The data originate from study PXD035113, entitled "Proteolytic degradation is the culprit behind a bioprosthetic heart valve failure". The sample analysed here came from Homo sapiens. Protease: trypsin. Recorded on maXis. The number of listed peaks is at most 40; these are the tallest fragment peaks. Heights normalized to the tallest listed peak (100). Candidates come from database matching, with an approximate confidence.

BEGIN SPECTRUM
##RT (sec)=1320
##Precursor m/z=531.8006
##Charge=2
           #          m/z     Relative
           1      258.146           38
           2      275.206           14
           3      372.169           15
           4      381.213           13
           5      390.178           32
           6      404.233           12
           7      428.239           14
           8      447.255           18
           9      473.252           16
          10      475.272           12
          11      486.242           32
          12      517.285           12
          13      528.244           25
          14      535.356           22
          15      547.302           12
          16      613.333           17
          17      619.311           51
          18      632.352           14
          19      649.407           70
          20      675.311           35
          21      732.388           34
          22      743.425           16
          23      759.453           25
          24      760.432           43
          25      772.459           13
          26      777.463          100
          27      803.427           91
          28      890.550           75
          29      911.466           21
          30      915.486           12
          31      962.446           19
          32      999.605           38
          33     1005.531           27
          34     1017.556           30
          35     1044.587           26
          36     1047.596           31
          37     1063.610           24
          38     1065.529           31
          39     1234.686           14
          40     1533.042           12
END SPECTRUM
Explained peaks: 275.206 is y2, 535.356 is y4, 649.407 is y5, 777.463 is y6, 890.550 is y7, 528.244 is b4, 675.311 is b5, 760.432 is y6-NH3, 258.146 is a2, 390.178 is int. QNF
Assignment: [Carbamidomethyl]-DLQNFLKK
How sure: medium
Alternative assignments: D[Carbamidomethyl]LQNFLKK (very low)
Same sequence; the site is what is uncertain.
Protein's organism: Homo sapiens